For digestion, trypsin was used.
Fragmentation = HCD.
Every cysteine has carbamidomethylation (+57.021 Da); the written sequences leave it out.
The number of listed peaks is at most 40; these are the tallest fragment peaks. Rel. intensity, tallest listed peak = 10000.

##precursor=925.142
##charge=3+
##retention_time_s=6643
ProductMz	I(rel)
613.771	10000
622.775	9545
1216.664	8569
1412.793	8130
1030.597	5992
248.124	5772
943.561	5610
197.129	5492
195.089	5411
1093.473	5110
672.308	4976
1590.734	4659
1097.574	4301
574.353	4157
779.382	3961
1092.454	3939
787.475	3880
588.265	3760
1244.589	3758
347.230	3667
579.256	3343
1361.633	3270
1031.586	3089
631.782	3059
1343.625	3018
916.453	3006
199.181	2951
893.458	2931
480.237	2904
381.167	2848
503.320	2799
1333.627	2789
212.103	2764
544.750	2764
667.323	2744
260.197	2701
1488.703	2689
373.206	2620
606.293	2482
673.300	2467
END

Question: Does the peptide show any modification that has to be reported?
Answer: The answer is no.

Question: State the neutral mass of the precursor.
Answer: 2772.404 Da, the result of (m/z minus 1.00728) times 3.

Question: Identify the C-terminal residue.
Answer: That is lysine (K).

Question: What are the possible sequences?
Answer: HGWVLGEHGDSSVPVWSGVNVAGVSLK, confident, 99%

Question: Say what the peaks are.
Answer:
  622.775 b12-H2O^2
  1216.664 y12
  1412.793 y14
  1030.597 y11
  943.561 y10
  197.129 int(VP)
  195.089 b2
  672.308 b13-H2O^2
  574.353 y6
  779.382 b7
  787.475 y8
  588.265 b11^2
  347.230 y3
  579.256 b11-H2O^2
  1361.633 b13
  631.782 b12^2
  1343.625 b13-H2O
  916.453 b8
  480.237 b4
  381.167 b3
  503.320 y5
  1333.627 a13
  544.750 b10^2
  260.197 y2